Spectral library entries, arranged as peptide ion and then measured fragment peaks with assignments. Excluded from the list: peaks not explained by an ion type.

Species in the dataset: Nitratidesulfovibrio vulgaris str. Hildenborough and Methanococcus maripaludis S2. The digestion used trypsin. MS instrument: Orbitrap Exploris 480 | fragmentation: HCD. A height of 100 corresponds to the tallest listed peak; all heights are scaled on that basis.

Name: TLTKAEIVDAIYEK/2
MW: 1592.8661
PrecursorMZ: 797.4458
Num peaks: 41
102.055 6 Imm-E
129.103 100 y1-H2O
130.087 14 y1-NH3
136.076 27 Imm-Y
147.113 31 y1
187.145 66 a2
212.140 14 TK-H2O internal
215.140 52 b2
230.151 70 TK internal
258.146 19 y2-H2O
276.157 26 y2
293.115 8 YE internal
316.188 19 b3
399.227 6 IVDA internal
426.273 9 b4-H2O
430.233 6 TKAE internal
439.221 67 y3
444.286 8 b4
486.279 8 b9++
497.310 14 b5-H2O
515.322 26 b5
521.796 7 b10++
552.306 17 y4
623.343 32 y5
639.853 30 y11++
644.366 22 b6
690.378 44 y12++
738.370 26 y6
757.445 18 b7
788.437 16 prec-H2O++
788.938 21 prec-NH3++
837.440 42 y7
856.520 8 b8
950.524 34 y8
971.550 13 b9
1042.584 23 b10
1079.567 55 y9
1150.604 98 y10
1155.669 17 b11
1278.700 19 y11
1379.750 22 y12
Match confidence: 0.99

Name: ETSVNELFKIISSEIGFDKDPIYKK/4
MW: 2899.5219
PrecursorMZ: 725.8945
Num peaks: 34
102.056 25 a1
120.081 36 Imm-F
129.102 100 y1-H2O
136.076 22 Imm-Y
143.118 64 IG-CO internal
147.114 22 y1
159.114 21 SV-CO internal
171.113 24 IG internal
187.109 14 SV internal
201.125 20 IS internal
213.087 27 b2-H2O
231.098 19 b2
275.210 15 y2
357.178 24 NEL internal
605.826 22 y10++
642.276 21 b6-H2O
648.412 68 y5
662.369 22 y11++
710.062 15 y18+++
747.758 16 y19+++
755.355 15 b7-H2O
770.408 27 y13++
790.777 16 y20+++
813.921 94 y14++
828.795 73 y21+++
861.808 17 y22+++
862.143 30 y22+++ isotope
870.470 44 y15++
890.815 81 y23+++
927.012 26 y16++
991.060 21 y17++
1064.586 30 y18++
1144.595 20 b10-NH3
1210.641 20 y10
Match confidence: 0.99

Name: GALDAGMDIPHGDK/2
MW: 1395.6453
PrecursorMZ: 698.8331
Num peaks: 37
101.072 6 a2
110.072 5 Imm-H
129.066 11 b2
129.102 19 y1-H2O
130.086 6 y1-NH3
147.113 14 y1
187.072 4 DA internal
229.119 19 LD internal
235.120 5 PH internal
242.150 15 b3
244.094 12 DAG internal
300.156 7 ALD internal
319.162 14 y3
339.166 4 b4-H2O
357.178 21 b4
375.135 4 DAGM internal
400.217 6 a5
407.168 5 PHGD internal
428.217 7 b5
456.219 11 y4
485.233 8 b6
520.748 8 y10++
535.264 13 y5-H2O
553.274 100 y5
578.261 9 y11++
634.798 10 y12++
666.357 20 y6
731.309 6 b8
781.386 30 y7
844.385 4 b9
912.424 18 y8
969.449 75 y9
1040.486 46 y10
1078.501 5 b11
1137.513 4 y11-H2O
1155.514 46 y11
1268.599 5 y12
Match confidence: 0.99

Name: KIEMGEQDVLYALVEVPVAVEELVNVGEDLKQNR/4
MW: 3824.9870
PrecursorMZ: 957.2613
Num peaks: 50
104.053 4 Imm-M
136.076 29 Imm-Y
169.135 5 VP-CO internal
185.166 5 VL-CO internal
197.130 5 VP internal
213.161 4 VL internal
229.120 7 VE internal
268.167 8 PVA internal
342.205 6 LVE internal
348.194 5 LYA internal
367.237 7 VPVA internal
417.222 5 y3
496.279 7 PVAVE internal
515.748 5 b9++
545.324 4 y4
572.291 10 b10++
625.322 8 PVAVEE internal
653.824 17 b11++
658.406 8 y5
670.364 9 y18+++
680.346 4 b12-H2O++
680.838 4 b12-NH3++
689.343 36 b12++
745.885 15 b13++
773.439 4 y6
795.420 5 b14++
821.929 5 y14++
871.466 6 y15++
906.981 11 y16++
931.419 8 b8
959.495 23 y8
996.531 6 y18-NH3++
1005.042 100 y18++
1030.492 17 b9
1054.583 20 y19++
1058.568 7 y9
1110.594 6 y20-NH3++
1119.102 34 y20++
1143.575 26 b10
1168.637 23 y21++
1172.604 18 y10
1225.183 9 y22++
1260.688 5 y23++
1271.687 11 y11
1306.638 6 b11
1377.675 17 b12
1384.751 5 y12
1490.755 7 b13
1513.801 4 y13
1642.841 5 y14
Match confidence: 0.99

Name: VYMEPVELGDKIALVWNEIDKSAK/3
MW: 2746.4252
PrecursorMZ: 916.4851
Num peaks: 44
104.053 4 Imm-M
129.102 13 y1-H2O
136.076 24 Imm-Y
147.114 4 y1
159.093 3 Imm-W
169.134 4 PV-CO internal
197.128 5 PV internal
233.097 4 ME-CO internal
235.145 44 a2
261.091 15 ME internal
263.140 54 b2
267.117 5 YM-CO internal
295.110 5 YM internal
305.183 5 y3
326.171 5 EPV internal
394.181 15 b3
424.153 7 YME internal
433.279 12 y4
439.257 3 PVEL internal
495.228 5 a4
523.221 10 b4
545.787 4 y9++
548.305 4 y5
611.307 5 PVELGD internal
661.395 4 y6
785.429 3 y21+++
790.433 4 y7
829.449 3 b15++
893.986 9 y16++
904.474 11 y8
950.530 9 y17++
1015.059 12 y18++
1064.592 6 y19++
1090.555 20 y9
1104.126 5 y20-H2O++
1104.609 8 y20-NH3++
1113.120 100 y20++
1168.628 8 y21-H2O++
1177.639 18 y21++
1189.627 9 y10
1243.173 31 y22++
1302.731 4 y11
1324.708 4 y23++
1373.746 9 y12
Match confidence: 0.99

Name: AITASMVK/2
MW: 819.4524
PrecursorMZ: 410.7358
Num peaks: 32
104.054 2 Imm-M
129.103 6 y1-H2O
130.087 3 y1-NH3
145.098 3 TA-CO internal
147.113 7 y1
157.134 95 a2
173.093 4 TA internal
185.129 20 b2
187.145 2 IT-CO internal
215.140 2 IT internal
219.081 3 SM internal
242.115 4 TAS-H2O internal
246.182 10 y2
260.125 7 TAS internal
268.166 1 b3-H2O
272.107 2 ASM-H2O internal
286.178 2 b3
290.118 2 ASM internal
309.669 1 y6-H2O++
318.150 2 SMV internal
366.213 3 y7-H2O++
377.224 5 y3
389.187 1 ASMV internal
391.166 8 TASM internal
401.731 4 prec-H2O++
464.256 16 y4
517.282 2 y5-H2O
535.293 15 y5
557.277 1 b6-H2O
618.334 4 y6-H2O
636.341 100 y6
749.421 3 y7
Match confidence: 0.99